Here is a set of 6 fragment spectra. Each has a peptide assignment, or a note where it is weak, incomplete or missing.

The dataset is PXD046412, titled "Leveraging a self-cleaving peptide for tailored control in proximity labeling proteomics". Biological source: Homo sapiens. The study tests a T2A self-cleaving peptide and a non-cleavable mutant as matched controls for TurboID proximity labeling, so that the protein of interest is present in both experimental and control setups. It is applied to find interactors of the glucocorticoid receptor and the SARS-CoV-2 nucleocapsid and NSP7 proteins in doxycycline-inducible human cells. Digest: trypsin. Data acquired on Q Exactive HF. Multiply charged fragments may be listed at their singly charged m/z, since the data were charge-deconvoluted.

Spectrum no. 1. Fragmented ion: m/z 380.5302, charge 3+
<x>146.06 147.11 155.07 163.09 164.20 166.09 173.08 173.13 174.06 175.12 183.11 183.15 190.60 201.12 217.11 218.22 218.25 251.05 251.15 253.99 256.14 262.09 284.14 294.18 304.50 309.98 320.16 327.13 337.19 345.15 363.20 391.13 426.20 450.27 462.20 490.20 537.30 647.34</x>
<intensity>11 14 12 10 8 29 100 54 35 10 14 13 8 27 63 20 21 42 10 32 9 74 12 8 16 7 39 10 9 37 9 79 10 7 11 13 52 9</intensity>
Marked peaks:
ion	m/z
y1 +K	147.11
y2 +W(kyn)	337.19
y3 +L	450.27
y4 +S	537.30
b2 +M(ox)N	262.09
b3 +E	391.13
b4 +V	490.20
y2-NH3	320.16
b3-CH4SO	327.13
b4-CH4SO	426.20
a4	462.20
Matches:
#1 M(ox)NEVISLW(kyn)K (very likely, 90%)

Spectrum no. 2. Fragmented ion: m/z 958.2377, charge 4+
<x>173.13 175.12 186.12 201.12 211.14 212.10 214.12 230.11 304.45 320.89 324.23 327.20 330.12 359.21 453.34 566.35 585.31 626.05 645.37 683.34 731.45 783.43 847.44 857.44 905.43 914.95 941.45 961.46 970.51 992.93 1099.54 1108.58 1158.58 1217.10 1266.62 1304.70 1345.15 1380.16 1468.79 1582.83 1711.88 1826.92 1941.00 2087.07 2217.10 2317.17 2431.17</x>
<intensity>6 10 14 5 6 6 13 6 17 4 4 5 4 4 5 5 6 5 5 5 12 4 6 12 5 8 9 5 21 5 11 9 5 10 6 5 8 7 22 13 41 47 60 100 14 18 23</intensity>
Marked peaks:
ion	m/z
y1 +R	175.12
y5	585.31
y12	1468.79
y13 +N	1582.83
y14 +E	1711.88
y15 +D	1826.92
y16²⁺ +I	970.51
y17 +F	2087.07
y19²⁺ +TQ	1158.58
y20 +D	2431.17
y24²⁺	1380.16
b2 +NV	214.12
b3 +L	327.20
b6 +NNQ	683.34
y13-NH3²⁺	783.43
y14-H2O²⁺	847.44
y18-NH3²⁺	1099.54
b8-NH3	941.45
a2	186.12
internal-TV-CO	173.13
internal-TV	201.12
internal-NP	212.10
internal-TQ	230.11
Matches:
#1 NVLNNQQFLAGTVDTQFIDENPELFQLRPAQNR (very likely, 90%)

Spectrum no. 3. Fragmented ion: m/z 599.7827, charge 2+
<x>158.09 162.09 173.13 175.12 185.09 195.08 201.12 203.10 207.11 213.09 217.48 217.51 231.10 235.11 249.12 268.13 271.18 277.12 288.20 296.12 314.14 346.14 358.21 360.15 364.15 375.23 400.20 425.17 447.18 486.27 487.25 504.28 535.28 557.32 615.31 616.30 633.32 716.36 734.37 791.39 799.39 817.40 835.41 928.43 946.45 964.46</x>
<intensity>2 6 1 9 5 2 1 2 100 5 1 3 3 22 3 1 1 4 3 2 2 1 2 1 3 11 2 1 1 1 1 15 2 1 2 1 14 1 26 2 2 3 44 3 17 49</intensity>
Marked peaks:
ion	m/z
y1 +R	175.12
y2 +L	288.20
y3 +S	375.23
y4 +E	504.28
y5 +E	633.32
y6 +T	734.37
y7 +T	835.41
y8 +E	964.46
b2 +SF	235.11
b3 +E	364.15
y1-NH3	158.09
y2-NH3	271.18
y3-NH3	358.21
y4-H2O	486.27
y4-NH3	487.25
y5-H2O	615.31
y6-H2O	716.36
y7-H2O	817.40
y8-H2O	946.45
b3-H2O	346.14
b4-H2O	447.18
a2	207.11
internal-SL-CO	173.13
internal-TT-H2O	185.09
internal-SL	201.12
internal-TT	203.10
internal-ET-H2O	213.09
internal-ET	231.10
internal-FE-CO	249.12
internal-FE	277.12
Matches:
#1 SFETTEESLR (near certain, 99%)

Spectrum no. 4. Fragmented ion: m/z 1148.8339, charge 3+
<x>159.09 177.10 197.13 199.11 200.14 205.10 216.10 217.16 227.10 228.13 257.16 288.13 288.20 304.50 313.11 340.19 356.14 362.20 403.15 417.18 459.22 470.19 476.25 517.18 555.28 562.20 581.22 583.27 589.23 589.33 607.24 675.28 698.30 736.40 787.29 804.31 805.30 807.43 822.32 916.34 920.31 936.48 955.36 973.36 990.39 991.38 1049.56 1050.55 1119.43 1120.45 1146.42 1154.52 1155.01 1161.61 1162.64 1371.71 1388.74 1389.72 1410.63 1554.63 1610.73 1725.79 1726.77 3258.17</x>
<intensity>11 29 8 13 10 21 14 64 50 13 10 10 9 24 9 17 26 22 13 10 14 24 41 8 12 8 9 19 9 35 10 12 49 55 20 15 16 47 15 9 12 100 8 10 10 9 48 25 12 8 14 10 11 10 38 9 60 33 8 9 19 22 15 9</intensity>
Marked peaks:
ion	m/z
y3 +SQK	362.20
y4 +N	476.25
y5 +L	589.33
y6 +F	736.40
y7 +A	807.43
y8 +E	936.48
y9 +I	1049.56
y10 +L	1162.64
y12 +PE	1388.74
y13 +C[+119.0041]	1610.73
y14 +D	1725.79
y19²⁺	1154.52
b2 +GF	205.10
b6	607.24
b8 +NT	822.32
y2-H2O	257.16
y4-NH3	459.22
y12-NH3	1371.71
y23-H2O²⁺	1410.63
b8-H2O	804.31
b8-NH3	805.30
b9-H2O	990.39
b9-NH3	991.38
b10-H2O	1119.43
a2	177.10
internal-EP-CO	199.11
internal-NL-CO	200.14
internal-NT	216.10
internal-EP	227.10
internal-NL	228.13
internal-PEL	340.19
internal-EPE	356.14
internal-TWE	417.18
internal-PEEN	470.19
internal-C[+119.0041]PEL	562.20
internal-PEENL	583.27
internal-PEENLD	698.30
imm(W)	159.09
Matches:
#1 GFTDADNTWEPEENLDC[+119.0041]PELIEAFLNSQK (toss-up, 40%)

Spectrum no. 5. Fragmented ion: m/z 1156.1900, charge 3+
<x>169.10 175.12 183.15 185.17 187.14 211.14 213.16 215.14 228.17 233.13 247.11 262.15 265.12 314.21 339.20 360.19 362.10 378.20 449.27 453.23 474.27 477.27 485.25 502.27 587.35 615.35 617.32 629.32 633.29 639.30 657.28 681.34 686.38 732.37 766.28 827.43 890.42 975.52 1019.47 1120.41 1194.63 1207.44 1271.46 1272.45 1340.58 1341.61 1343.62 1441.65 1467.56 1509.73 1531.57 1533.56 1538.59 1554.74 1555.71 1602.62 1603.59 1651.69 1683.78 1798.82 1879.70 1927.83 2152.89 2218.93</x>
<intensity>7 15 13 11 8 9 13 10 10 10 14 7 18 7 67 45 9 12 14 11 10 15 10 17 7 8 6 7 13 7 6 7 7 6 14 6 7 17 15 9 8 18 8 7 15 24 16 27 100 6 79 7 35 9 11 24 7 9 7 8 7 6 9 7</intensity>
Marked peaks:
ion	m/z
y1 +R	175.12
y3 +YF	485.25
y10	1271.46
y12 +PY	1531.57
y12²⁺	766.28
y13 +A	1602.62
b2 +YT	265.12
b3 +I	378.20
b4 +V	477.27
y9-CH4SO	1120.41
y10-CH4SO	1207.44
y12-CH4SO	1467.56
y14-CH4SO	1651.69
b2-H2O	247.11
b3-H2O	360.19
b10-H2O	975.52
a4	449.27
internal-TIV	314.21
internal-PLQ	339.20
internal-PLQY	502.27
internal-PLQYL	615.35
internal-PLQYLA	686.38
Matches:
#1 YTIVVSATASDAAPLQYLAPYSGC[+119.0041]SM[+15.9949]GEYFR (long shot, 35%)

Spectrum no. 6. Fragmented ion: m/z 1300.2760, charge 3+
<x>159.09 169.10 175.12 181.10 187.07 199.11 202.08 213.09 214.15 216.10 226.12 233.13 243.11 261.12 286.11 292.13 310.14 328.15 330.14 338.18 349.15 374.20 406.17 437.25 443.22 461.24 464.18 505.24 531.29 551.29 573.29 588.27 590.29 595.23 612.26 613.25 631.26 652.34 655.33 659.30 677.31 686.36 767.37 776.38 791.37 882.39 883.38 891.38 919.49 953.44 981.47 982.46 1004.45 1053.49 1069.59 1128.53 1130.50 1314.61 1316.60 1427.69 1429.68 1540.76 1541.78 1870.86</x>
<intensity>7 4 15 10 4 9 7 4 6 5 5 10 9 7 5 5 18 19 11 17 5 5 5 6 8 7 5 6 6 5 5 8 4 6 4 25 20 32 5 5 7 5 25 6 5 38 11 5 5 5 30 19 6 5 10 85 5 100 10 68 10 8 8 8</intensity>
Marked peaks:
ion	m/z
y1 +R	175.12
y2 +Y	338.18
y3 +V	437.25
y4 +N	551.29
y5 +T	652.34
y6 +D	767.37
y7 +D	882.39
y8 +V	981.47
y9 +F	1128.53
y10 +W	1314.61
y11 +I	1427.69
y12 +I	1540.76
b6	631.26
b8 +PY	891.38
b9 +L	1004.45
b3-H2O	286.11
b6-H2O	613.25
internal-PT-H2O	181.10
internal-GE	187.07
internal-PT	199.11
internal-SN	202.08
internal-SQ	216.10
internal-PY-CO	233.13
internal-QN	243.11
internal-PY	261.12
internal-EPT-H2O	310.14
internal-EPT	328.15
internal-SQN	330.14
internal-FSN	349.15
internal-PYL	374.20
internal-QNY	406.17
internal-SNQI	443.22
internal-PYLS	461.24
internal-NYGE	464.18
internal-PTEPY	588.27
imm(W)	159.09
Matches:
#1 SSEPTEPYLSSQNYGELFSNQIIWFVDDTNVYR (very likely, 90%)